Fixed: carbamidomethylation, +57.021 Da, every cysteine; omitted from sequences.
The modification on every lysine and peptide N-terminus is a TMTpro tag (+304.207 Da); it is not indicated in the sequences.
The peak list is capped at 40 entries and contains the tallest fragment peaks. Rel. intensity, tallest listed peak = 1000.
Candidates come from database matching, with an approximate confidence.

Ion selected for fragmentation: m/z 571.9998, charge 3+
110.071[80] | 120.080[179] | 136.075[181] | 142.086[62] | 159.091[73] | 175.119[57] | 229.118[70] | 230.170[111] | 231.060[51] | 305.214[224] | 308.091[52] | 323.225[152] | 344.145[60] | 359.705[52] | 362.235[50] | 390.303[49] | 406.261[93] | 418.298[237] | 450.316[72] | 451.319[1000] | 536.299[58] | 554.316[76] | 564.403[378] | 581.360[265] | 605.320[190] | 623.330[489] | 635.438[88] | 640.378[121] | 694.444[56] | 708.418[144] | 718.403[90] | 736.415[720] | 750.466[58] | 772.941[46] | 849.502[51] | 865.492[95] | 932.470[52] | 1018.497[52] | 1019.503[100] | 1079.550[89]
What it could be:
  SSGSLLN(deam)N(deam)AIK	near certain
Elemental formula: C62[13C]14H130N14[15N]4O25; Precursor mass error: -1.7 ppm; Share of listed intensity explained: 63%; Bond coverage: 8 of 10; Neutral mass: 1712.978 Da; Residues the ladder does not order: S1-G3
Fragment annotation:
y1	451.319
b5	736.415
b4	623.330
y2	564.403
cleaved tag	305.214
b4-H2O	605.320
a5	708.418
y5	865.492
b5-H2O	718.403
b8	1079.550
y3	635.438
int(LN(deam))	229.118
int(LN(deam)N(deam))	344.145
b3	536.299
y4	750.466
int(N(deam)N(deam))	231.060
b6	849.502

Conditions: The sample analysed here came from Homo sapiens. Digestion: trypsin. The instrument was Orbitrap Exploris 480, and the fragmentation method was HCD.